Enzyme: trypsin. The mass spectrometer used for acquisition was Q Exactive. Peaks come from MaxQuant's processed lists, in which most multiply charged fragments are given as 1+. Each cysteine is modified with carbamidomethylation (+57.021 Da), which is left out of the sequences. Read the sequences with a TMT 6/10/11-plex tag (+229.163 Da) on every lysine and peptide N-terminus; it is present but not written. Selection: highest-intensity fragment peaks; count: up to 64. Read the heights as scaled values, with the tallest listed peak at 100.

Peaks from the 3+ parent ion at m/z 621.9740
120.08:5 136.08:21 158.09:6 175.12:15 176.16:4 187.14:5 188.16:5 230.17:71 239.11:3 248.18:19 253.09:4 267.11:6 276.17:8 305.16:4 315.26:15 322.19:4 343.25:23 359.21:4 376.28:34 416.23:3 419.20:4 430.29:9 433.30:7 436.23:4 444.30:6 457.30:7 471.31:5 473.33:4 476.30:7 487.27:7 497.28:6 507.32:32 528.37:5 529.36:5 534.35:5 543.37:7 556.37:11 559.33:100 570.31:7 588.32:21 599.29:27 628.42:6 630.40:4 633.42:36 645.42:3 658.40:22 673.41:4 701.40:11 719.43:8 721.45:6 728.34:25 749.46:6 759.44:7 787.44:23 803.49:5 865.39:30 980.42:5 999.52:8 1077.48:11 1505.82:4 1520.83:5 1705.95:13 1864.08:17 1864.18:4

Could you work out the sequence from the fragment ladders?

The precursor at m/z 621.9740, charge 3+, has a neutral mass of 1862.900 Da.

y series | from C-terminus | start H2O + H+ (19.018):
y1 175.12: +156.10 = R
y2 322.19: +147.07 = F
y3 436.23: +114.04 = N
y4 599.29: +163.06 = Y
y5 728.34: +129.05 = E
y6 865.39: +137.05 = H
y7 980.42: +115.03 = D
y8 1077.48: +97.06 = P
Delta mass, final y ion to intact peptide (MH+): 786.43 = a gap of unknown composition

b series, N-terminal end first, starting from the mass of a proton (1.007):
b1 343.25: +342.24 = L/I with the terminal +229.16
b2 444.30: +101.05 = T
b3 559.33: +115.03 = D
b4 658.40: +99.07 = V
b5 787.44: +129.04 = E
b7 999.52: +212.08 = a mass that would fit D + P

Answer: the peptide is ITDVEPDHEYNFR, with calculated mass 1862.900 Da. The masses do not tell L from I, so that choice is not read from the ladders.

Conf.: high, 99%
Fragment annotation:
120.08,imm(F)
136.08,imm(Y)
158.09,y1-NH3+
175.12,y1+
230.17,intact tag
239.11,HE-CO internal
253.09,DH internal
267.11,HE internal
305.16,y2-NH3+
315.26,a1+
322.19,y2+
343.25,b1+
419.20,y3-NH3+
436.23,y3+
444.30,b2+
559.33,b3+
599.29,y4+
630.40,a4+
658.40,b4+
728.34,y5+
787.44,b5+
865.39,y6+
980.42,y7+
999.52,b7+
1077.48,y8+